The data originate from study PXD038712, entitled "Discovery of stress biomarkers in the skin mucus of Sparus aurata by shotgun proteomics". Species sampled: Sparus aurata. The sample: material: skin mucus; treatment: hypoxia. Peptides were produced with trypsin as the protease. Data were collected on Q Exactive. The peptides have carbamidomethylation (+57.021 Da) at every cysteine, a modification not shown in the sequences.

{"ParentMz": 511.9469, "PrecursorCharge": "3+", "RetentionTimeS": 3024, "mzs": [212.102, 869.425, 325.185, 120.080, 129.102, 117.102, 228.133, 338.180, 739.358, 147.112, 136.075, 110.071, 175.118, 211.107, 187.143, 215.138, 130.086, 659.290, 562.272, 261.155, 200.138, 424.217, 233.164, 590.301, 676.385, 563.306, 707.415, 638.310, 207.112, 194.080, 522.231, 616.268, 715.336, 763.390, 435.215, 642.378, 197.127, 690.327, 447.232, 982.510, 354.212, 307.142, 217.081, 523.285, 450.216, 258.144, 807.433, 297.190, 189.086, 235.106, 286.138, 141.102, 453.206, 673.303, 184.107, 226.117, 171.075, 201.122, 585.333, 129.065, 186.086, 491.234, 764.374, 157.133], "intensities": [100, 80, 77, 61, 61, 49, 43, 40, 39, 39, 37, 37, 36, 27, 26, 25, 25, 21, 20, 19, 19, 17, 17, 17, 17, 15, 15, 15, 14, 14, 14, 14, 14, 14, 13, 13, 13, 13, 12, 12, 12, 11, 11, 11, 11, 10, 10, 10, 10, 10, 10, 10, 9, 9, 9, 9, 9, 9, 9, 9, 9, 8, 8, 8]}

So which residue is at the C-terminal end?
The residue is lysine (K).

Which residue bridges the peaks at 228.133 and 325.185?
That is a gap of 97.052, so it matches proline (P) (residue mass 97.053).

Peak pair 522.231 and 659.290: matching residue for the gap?
That is a gap of 137.059, so it matches histidine (H) (residue mass 137.059).

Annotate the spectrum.
ion	m/z
y1 +K	147.112
y2 +N	261.155
y4 +CT	522.231
y5 +H	659.290
y7 +PI	869.425
y7^2	435.215
y8 +I	982.510
b2 +VQ	228.133
b3 +P	325.185
y1-H2O	129.102
y1-NH3	130.086
b2-NH3	211.107
a2	200.138
a3	297.190
imm H	110.071

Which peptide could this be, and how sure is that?
  VQPNIIPIHCTNK	99%
Apparently also in the isolation window: DGLTDVYNK, charge 2, m/z 512.75; its peaks: b3 286.138, y3 424.217, y4 523.285, y5 638.310, y6 739.358